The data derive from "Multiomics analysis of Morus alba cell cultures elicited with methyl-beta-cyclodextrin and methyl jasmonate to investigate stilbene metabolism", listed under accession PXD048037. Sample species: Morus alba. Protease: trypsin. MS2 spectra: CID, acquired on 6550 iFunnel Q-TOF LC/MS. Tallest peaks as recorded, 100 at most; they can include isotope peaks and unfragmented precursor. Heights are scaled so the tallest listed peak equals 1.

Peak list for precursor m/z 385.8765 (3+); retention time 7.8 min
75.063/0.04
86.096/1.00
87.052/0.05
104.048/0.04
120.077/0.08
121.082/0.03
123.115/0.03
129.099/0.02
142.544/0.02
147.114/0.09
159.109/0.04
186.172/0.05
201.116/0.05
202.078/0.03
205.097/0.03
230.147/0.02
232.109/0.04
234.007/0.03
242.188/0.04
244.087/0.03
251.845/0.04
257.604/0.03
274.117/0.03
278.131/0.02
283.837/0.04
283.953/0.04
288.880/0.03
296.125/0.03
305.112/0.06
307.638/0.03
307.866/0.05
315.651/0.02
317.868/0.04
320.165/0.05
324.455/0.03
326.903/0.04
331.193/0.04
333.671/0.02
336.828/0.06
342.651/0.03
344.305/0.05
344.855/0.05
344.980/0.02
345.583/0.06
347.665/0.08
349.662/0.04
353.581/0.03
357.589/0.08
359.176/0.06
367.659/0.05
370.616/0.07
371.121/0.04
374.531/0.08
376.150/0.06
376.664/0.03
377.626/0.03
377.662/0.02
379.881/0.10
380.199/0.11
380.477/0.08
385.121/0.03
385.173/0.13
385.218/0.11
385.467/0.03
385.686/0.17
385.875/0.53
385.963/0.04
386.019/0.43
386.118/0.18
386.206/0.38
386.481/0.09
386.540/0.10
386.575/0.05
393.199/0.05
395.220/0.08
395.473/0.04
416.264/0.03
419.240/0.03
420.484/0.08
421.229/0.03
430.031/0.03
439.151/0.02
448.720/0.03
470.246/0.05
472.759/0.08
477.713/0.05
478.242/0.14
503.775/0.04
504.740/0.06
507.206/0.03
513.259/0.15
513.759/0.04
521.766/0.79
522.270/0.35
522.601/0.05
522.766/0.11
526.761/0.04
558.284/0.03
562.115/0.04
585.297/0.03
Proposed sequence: ISNHGGQTLTK (0.98)
Formula: C48H82N16O17
Calculated monoisotopic mass: 1154.6044 Da
Precursor error: +2.8 ppm
Bond coverage: 5 of 10
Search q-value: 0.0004
Protein match: ER membrane protein complex subunit 10 (L484_005580, W9S3W5)
Order not fixed by the main ion series: H4-Q7, T8-T10
Annotation: 86.096: Imm-L/I, 147.114: y1, 230.147: y2-H2O, 347.665: b7 2+, 380.199: parent-NH3 3+, 385.875: parent 3+, 421.229: y8 2+, 478.242: y9 2+, 513.259: y10-NH3 2+, 513.759: y10-NH3 2+ isotope, 521.766: y10 2+, 522.270: y10 2+ isotope